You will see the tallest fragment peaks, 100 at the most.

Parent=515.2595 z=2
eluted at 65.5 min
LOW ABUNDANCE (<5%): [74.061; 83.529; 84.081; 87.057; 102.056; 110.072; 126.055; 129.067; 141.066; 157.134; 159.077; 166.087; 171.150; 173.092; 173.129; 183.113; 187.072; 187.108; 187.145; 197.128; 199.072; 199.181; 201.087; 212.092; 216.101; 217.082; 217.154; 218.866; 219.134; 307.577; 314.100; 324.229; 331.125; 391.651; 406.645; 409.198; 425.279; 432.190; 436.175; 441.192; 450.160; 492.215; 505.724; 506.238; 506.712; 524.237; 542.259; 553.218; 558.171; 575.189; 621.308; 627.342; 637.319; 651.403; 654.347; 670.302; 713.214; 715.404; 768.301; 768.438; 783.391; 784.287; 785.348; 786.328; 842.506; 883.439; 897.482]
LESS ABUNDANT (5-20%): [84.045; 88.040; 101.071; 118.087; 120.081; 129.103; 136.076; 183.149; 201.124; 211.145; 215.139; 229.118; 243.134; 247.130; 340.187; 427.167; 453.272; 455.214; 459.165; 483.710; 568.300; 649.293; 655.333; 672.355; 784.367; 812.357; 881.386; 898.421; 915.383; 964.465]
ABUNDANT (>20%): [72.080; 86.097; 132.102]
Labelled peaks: imm(E-H2O) (84.045) | imm(L/I) (86.097) | imm(D) (88.040) | imm(Q) (101.071) | imm(E) (102.056) | y1 (132.102) | a2 (183.149) | b2 (211.145) | int(IE-CO) (215.139) | int(SQ) (216.101) | y2-H2O (229.118) | int(IE) (243.134) | y2 (247.130) | b3 (324.229) | int(DSQ) (331.125) | int(PIE) (340.187) | a4 (425.279) | b4 (453.272) | int(PIED) (455.214) | b5 (568.300) | b6-H2O (637.319) | b6 (655.333) | int(PIEDSQ) (670.302) | b7 (783.391) | b8-NH3 (881.386) | b8 (898.421)
Best candidate: LPIEDSQDL (secure, 99%)
Calculated mass: 1028.5026 Da
Precursor error: +1.8 ppm
Matched intensity: 53%
Backbone bonds with an ion: 7 of 8
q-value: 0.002
Protein's organism: Homo sapiens
Measured neutral mass: 1028.504 Da

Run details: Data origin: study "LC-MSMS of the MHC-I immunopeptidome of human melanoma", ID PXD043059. This one is from Homo sapiens. Sample details: extract: MHC class I immunoprecipitated peptides. Data were acquired on peptides that had not been treated with a protease. Instrument for these spectra: orbitrap.